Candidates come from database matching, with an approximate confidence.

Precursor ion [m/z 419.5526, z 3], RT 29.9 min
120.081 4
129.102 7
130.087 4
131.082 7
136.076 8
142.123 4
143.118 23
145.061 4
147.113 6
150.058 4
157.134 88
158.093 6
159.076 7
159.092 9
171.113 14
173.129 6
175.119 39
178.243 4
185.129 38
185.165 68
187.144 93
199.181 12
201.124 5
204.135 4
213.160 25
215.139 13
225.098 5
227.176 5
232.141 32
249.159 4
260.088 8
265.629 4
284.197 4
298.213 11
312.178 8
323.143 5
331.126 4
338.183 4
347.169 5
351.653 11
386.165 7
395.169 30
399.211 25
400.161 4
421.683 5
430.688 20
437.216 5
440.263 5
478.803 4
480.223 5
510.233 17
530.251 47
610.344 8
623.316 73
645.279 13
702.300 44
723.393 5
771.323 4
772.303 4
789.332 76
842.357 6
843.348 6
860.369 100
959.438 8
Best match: ALLVASGDMSHR
Posterior probability: 99%
Not ruled out: nothing close
Modifications: none
Chemical formula: C52H89N17O17S
Monoisotopic mass: 1255.6343 Da
Precursor error: +1.3 ppm
Share of listed intensity explained: 70%
Bond coverage: 10 of 11
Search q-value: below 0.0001
Order not shown by the fragments: A1-L2
Assigned peaks:
120.081 4 unassigned
129.102 7 unassigned
130.087 4 unassigned
131.082 7 internal AS-CO
136.076 8 unassigned
142.123 4 unassigned
143.118 23 internal VA-CO
145.061 4 internal SG
147.113 6 unassigned
150.058 4 unassigned
157.134 88 a2
158.093 6 y1-NH3
159.076 7 internal AS
159.092 9 unassigned
171.113 14 internal VA
173.129 6 unassigned
175.119 39 y1
178.243 4 unassigned
185.129 38 b2
185.165 68 internal LV-CO
187.144 93 unassigned
199.181 12 internal LL-CO
201.124 5 unassigned
204.135 4 unassigned
213.160 25 internal LV
215.139 13 unassigned
225.098 5 internal SH
227.176 5 internal LL
232.141 32 unassigned
249.159 4 unassigned
260.088 8 internal SGD
265.629 4 y4 2+
284.197 4 internal LVA
298.213 11 b3
312.178 8 y2
323.143 5 y5 2+
331.126 4 internal ASGD
338.183 4 unassigned
347.169 5 unassigned
351.653 11 y6 2+
386.165 7 y7-H2O 2+
395.169 30 y7 2+
399.211 25 y3
400.161 4 unassigned
421.683 5 y8-H2O 2+
430.688 20 y8 2+
437.216 5 unassigned
440.263 5 unassigned
478.803 4 unassigned
480.223 5 y9 2+
510.233 17 unassigned
530.251 47 y4
610.344 8 unassigned
623.316 73 unassigned
645.279 13 y5
702.300 44 y6
723.393 5 unassigned
771.323 4 y7-H2O
772.303 4 y7-NH3
789.332 76 y7
842.357 6 y8-H2O
843.348 6 y8-NH3
860.369 100 y8
959.438 8 y9

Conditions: Taxon: Moorella thermoacetica ATCC 39073. The sample: strain: ATCC 39073. Protease: trypsin. For these measurements the instrument was Orbitrap Fusion Lumos and fragmentation was done by HCD.